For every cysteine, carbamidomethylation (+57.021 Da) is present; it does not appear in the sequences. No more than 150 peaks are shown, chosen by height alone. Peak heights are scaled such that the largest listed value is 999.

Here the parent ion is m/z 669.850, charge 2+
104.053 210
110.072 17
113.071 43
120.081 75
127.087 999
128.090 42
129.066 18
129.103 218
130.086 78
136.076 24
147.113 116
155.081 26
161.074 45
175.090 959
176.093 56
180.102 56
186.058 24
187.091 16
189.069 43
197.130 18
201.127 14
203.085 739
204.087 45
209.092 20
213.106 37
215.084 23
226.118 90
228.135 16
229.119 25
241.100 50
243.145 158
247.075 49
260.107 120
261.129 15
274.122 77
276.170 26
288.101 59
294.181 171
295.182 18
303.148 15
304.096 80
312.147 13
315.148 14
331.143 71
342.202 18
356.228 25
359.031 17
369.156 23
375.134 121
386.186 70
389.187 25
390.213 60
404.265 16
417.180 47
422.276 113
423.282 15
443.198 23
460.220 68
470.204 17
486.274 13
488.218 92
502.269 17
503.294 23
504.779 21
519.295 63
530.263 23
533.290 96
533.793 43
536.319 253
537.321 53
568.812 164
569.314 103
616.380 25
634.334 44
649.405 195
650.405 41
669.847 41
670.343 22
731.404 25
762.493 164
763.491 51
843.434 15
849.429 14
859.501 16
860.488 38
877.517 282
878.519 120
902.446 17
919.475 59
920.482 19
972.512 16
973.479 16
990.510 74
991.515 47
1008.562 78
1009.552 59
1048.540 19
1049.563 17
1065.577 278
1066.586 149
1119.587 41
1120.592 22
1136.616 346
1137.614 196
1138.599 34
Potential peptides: {"AMAGMDLINKFK": 0.99}
Modified residues: none | Theoretical neutral mass: 1337.6836 Da | Bonds covered: 11 of 11 | From protein: Vitellogenin domain-containing protein (DPMN_192633, A0A9D4BFA6) | Protein positions: 853-864 | Taxon: Dreissena polymorpha | Measured neutral mass: 1337.685 Da
Annotated peaks: 104.053 -> imm(M); 120.081 -> imm(F); 129.066 -> internal AG; 129.103 -> y1-H2O; 130.086 -> y1-NH3; 147.113 -> y1; 161.074 -> internal GM-CO; 175.090 -> a2; 176.093 -> a2 iso1; 189.069 -> internal GM; 203.085 -> b2; 204.087 -> b2 iso1; 228.135 -> internal IN; 229.119 -> internal DL; 243.145 -> internal NK; 247.075 -> internal MD; 260.107 -> internal MAG; 274.122 -> b3; 276.170 -> y2-H2O; 294.181 -> y2; 295.182 -> y2 iso1; 303.148 -> a4; 304.096 -> internal GMD; 331.143 -> b4; 342.202 -> internal DLI; 356.228 -> internal INK; 375.134 -> internal AGMD; 390.213 -> internal NKF; 404.265 -> y3-H2O; 417.180 -> internal GMDL; 422.276 -> y3; 423.282 -> y3 iso1; 504.779 -> y8(2+); 519.295 -> y4-NH3; 533.290 -> y9(2+); 533.793 -> y9(2+) iso1; 536.319 -> y4; 537.321 -> y4 iso1; 568.812 -> y10(2+); 569.314 -> y10(2+) iso1; 634.334 -> y11(2+); 649.405 -> y5; 650.405 -> y5 iso1; 669.847 -> precursor(2+); 670.343 -> precursor(2+) iso1; 762.493 -> y6; 763.491 -> y6 iso1; 859.501 -> y7-H2O; 860.488 -> y7-NH3; 877.517 -> y7; 878.519 -> y7 iso1; 1008.562 -> y8; 1048.540 -> y9-NH3; 1065.577 -> y9; 1066.586 -> y9 iso1; 1119.587 -> y10-NH3; 1120.592 -> y10-NH3 iso1; 1136.616 -> y10; 1137.614 -> y10 iso1

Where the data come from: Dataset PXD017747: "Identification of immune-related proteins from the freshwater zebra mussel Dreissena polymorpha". The sample is from Dreissena polymorpha. Proteins were proteolysed with trypsin. The instrument was Q Exactive HF.